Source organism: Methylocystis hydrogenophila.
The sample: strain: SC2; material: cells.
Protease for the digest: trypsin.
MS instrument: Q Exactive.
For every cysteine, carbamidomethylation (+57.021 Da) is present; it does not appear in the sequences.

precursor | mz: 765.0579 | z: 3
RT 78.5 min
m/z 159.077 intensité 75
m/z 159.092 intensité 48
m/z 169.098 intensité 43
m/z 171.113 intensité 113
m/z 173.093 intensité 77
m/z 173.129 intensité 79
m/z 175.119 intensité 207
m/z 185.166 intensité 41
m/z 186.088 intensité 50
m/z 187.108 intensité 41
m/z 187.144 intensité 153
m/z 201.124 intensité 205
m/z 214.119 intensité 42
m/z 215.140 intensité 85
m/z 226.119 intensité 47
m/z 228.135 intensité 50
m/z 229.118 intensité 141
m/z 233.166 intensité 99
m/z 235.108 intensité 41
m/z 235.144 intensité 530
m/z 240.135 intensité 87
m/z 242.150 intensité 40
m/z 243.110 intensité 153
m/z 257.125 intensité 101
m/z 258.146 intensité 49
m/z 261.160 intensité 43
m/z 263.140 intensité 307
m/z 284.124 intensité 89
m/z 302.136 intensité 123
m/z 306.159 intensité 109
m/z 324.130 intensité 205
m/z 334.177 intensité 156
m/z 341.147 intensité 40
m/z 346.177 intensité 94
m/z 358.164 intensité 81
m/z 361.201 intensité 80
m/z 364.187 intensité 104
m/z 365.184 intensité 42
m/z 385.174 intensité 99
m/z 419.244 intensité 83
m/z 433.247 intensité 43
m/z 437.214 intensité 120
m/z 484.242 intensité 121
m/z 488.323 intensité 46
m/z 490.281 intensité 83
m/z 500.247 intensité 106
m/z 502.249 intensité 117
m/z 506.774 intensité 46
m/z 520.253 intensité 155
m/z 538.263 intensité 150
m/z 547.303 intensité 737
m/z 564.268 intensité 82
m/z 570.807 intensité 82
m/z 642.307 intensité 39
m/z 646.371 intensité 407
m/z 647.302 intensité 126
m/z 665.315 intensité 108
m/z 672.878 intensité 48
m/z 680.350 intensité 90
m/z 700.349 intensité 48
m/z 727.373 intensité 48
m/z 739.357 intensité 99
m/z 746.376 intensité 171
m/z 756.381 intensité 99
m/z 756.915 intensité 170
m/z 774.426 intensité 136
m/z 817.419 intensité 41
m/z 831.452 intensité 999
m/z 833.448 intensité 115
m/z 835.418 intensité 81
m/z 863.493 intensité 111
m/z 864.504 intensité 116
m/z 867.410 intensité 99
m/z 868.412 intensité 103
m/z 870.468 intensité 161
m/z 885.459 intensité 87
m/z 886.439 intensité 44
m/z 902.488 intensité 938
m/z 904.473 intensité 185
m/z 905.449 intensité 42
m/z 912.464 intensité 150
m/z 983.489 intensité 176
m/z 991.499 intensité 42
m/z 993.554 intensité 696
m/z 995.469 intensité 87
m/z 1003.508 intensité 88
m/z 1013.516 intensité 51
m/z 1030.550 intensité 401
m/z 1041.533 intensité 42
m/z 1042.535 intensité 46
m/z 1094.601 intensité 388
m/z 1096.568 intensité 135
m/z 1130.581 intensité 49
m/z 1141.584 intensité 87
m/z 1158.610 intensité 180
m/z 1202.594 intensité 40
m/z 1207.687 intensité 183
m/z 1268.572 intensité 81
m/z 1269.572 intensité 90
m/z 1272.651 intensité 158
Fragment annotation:
ion	m/z
y_1	175.119
y_2	306.159
y_3	419.244
y_4	490.281
y_5	547.303
y_6	646.371
y_7	774.426
y_8	831.452
y_9	902.488
y_10	1030.550
y_11	1158.610
y_12	1272.651
b_2	263.140
b_3	364.187
b_5	564.268
b_6	665.315
b_8	835.418
y_9-NH3	885.459
y_10-NH3	1013.516
y_11-NH3	1141.584
b_3-H2O	346.177
b_6-H2O	647.302
b_7-H2O	746.376
b_8-H2O	817.419
b_10-H2O	1003.508
a_2	235.144
int AS	159.077
int SV-H2O	169.098
int VA	171.113
int TA	173.093
int VT-CO	173.129
int GQ	186.088
int SV	187.108
int VT	201.124
int VN	214.119
int QV	228.135
int VAS-H2O	240.135
int GAL	242.150
int NQ	243.110
int QQ	257.125
int VAS	258.146
int TAE-H2O	284.124
int TAE	302.136
Assignment: YVTAETVASVNQQAGQVGALMR
Est. probability: 99%
Not ruled out: none in contention
PTMs: none; Chemical formula: C97H161N29O33S; Calculated mass: 2292.1532 Da; Share of listed intensity explained: 56%; Bonds covered: 17 of 21; Residues the ladder does not order: Y1-V2, A4-E5, V7-A8, S9-V10